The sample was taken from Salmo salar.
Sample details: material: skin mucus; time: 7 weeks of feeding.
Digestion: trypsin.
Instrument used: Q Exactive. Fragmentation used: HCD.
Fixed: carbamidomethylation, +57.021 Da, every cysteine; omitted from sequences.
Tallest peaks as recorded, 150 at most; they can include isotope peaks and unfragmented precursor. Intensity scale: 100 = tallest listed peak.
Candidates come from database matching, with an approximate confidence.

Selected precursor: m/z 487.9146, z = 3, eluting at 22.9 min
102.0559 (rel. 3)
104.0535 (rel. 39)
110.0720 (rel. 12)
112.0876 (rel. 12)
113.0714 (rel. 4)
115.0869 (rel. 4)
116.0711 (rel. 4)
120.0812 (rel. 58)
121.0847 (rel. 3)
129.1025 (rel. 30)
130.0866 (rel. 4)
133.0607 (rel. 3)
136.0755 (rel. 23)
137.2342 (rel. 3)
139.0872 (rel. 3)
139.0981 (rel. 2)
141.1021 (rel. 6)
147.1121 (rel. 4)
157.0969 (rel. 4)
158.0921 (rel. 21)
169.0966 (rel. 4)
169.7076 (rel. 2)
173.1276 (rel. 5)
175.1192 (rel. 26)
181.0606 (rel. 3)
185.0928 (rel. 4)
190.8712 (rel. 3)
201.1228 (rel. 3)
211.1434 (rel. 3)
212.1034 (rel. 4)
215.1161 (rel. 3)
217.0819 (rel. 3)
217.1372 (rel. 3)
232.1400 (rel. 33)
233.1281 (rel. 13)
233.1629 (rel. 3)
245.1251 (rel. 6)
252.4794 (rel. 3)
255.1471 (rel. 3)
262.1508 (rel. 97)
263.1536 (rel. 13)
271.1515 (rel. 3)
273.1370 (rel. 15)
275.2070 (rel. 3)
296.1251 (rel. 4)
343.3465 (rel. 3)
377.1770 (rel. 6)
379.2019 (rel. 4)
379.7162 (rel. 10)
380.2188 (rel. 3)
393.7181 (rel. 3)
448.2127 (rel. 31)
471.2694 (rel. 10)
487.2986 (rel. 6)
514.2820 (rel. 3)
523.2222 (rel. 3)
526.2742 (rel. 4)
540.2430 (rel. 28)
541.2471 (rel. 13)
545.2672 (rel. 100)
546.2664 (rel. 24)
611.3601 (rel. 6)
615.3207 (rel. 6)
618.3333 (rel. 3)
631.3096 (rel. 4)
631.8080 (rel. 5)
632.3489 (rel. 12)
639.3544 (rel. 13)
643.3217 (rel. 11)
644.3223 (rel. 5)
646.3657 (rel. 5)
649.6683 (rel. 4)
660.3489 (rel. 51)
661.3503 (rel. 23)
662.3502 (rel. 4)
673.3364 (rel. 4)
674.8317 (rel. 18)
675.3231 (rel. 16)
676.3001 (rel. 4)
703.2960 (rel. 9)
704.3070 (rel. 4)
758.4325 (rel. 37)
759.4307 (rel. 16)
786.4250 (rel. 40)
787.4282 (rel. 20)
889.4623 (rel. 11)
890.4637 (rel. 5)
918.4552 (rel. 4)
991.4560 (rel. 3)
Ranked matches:
1) LSNRPAFMPSEGR, 0.80
2) ISNRPAFMPSEGR, 0.15
These differ only by I and L, which have the same mass.
Observed mass: 1460.722 Da
Peaks accounted for under the best match: {"175.1192": "y1", "232.1400": "y2", "448.2127": "y4", "545.2672": "y5", "273.1370": "y5^2", "676.3001": "y6", "991.4560": "y9", "631.3096": "y11^2", "674.8317": "y12^2", "201.1228": "b2", "471.2694": "b4", "639.3544": "b6", "786.4250": "b7", "393.7181": "b7^2", "158.0921": "y1-NH3", "215.1161": "y2-NH3", "173.1276": "a2", "611.3601": "a6", "758.4325": "a7", "141.1021": "int PA-CO", "157.0969": "int PS-CO", "169.0966": "int PA", "185.0928": "int PS", "217.0819": "int SE", "271.1515": "int NR", "102.0559": "immonium E", "104.0535": "immonium M", "112.0876": "immonium R-NH3", "120.0812": "immonium F", "121.0847": "immonium F iso1", "546.2664": "y5 iso1", "631.8080": "y11^2 iso1", "759.4307": "a7 iso1", "787.4282": "b7 iso1"}